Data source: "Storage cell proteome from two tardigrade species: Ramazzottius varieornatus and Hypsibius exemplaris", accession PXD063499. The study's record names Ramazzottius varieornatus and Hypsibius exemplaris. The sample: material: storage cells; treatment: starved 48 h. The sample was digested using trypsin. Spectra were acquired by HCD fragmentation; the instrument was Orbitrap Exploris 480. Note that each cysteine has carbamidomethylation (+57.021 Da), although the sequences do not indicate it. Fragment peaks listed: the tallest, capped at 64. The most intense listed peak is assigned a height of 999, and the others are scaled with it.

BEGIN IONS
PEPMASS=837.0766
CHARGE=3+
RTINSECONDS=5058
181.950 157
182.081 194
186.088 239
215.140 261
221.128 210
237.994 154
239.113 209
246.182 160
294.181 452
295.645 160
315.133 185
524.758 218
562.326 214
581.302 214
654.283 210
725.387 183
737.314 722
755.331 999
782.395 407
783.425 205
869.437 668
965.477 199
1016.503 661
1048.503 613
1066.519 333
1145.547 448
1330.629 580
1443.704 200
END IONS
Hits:
1) THTQDATPLTLGQEFSGYSTQVK (prob. 99%)
Modifications: none; Intensity explained: 84%; Cleavages seen: 13 of 22; Order taken from the database: T1-H2, T3-A6, P8-L9, G12-Q13, S19-Q21, V22-K23
Peaks accounted for: 186.088 [int. GQ], 215.140 [int. LT], 239.113 [b2], 246.182 [y2], 315.133 [int. QDA], 524.758 [b10-H2O^2], 562.326 [y5], 581.302 [b11-H2O^2], 654.283 [b6], 725.387 [y6], 737.314 [b7-H2O], 755.331 [b7], 782.395 [y7], 869.437 [y8], 965.477 [b9], 1016.503 [y9], 1048.503 [b10-H2O], 1066.519 [b10], 1145.547 [y10], 1330.629 [y12], 1443.704 [y13]